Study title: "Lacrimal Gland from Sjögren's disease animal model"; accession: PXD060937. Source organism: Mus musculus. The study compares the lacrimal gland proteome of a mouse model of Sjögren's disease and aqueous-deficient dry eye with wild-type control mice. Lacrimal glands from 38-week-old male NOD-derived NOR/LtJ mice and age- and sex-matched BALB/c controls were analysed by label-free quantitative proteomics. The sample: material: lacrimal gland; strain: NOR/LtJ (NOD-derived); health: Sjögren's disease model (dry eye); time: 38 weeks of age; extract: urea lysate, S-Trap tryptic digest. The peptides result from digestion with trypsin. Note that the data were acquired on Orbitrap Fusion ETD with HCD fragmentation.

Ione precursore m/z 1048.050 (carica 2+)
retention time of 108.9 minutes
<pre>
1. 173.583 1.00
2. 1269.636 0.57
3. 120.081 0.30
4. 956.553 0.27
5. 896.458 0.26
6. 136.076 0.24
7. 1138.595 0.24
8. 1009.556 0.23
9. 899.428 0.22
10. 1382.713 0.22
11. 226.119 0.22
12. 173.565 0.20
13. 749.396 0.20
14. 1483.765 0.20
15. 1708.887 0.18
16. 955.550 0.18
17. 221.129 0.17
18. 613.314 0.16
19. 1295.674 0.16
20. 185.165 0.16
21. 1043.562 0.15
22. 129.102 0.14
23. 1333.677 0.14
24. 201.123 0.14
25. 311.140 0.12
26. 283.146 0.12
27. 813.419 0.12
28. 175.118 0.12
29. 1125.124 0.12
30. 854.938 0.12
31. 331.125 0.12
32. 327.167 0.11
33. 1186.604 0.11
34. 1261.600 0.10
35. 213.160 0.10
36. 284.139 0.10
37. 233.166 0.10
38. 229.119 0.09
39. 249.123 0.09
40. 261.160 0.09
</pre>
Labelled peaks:
mz,ion
120.081,Imm-F
175.118,y1
185.165,a2
213.160,b2
327.167,internal-PQT
749.396,y6
854.938,y14++
896.458,y7
1009.556,y8
1138.595,y9
1269.636,y10
1382.713,y11
1483.765,y12
1708.887,y14
Call: LVSSPQTIMELFFQEVAR
Chance of being right: 0.99
Not ruled out: nothing close
PTMs: none
Calculated mass: 2094.0820 Da
Backbone bonds with an ion: 10 of 17
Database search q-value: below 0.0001
Source protein: Nuclear pore complex protein Nup160 (Nup160, Q9Z0W3)
Taxon: Mus musculus
Residues the ladder does not order: L1-V2, P5-Q6, F13-A17